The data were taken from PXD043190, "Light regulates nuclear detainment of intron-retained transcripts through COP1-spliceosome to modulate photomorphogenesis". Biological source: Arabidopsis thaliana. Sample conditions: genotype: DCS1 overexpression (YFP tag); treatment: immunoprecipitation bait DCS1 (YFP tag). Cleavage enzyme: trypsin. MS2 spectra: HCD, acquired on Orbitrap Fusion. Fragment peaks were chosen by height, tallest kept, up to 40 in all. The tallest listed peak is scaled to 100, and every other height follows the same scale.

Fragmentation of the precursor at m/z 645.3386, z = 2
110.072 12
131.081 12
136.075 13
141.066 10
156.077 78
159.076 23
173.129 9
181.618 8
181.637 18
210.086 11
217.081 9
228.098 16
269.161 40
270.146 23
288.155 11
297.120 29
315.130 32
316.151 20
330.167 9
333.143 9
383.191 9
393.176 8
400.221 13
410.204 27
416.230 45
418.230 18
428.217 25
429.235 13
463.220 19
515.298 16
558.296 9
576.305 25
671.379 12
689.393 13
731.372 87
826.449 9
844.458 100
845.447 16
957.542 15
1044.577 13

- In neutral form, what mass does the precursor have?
  Applying (m/z − 1.00728) × 2 yields 1288.663 Da.

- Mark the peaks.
  imm H at 110.072, a2+ at 131.081, b2-H2O+ at 141.066, y1+ at 156.077, b2+ at 159.076, internal SE at 217.081, b3-H2O+ at 228.098, y2+ at 269.161, internal SSI-H2O at 270.146, internal SSI at 288.155, b4-H2O+ at 315.130, internal SEV at 316.151, internal LSE at 330.167, b4+ at 333.143, y3+ at 416.230, b5-H2O+ at 428.217, internal LSEV at 429.235, internal SEVF at 463.220, y4+ at 515.298, y6+ at 731.372, y7-H2O+ at 826.449, y7+ at 844.458, y8+ at 957.542, y9+ at 1044.577

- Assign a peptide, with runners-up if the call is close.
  {"GTSSILSEVFLH": "secure, 99%"}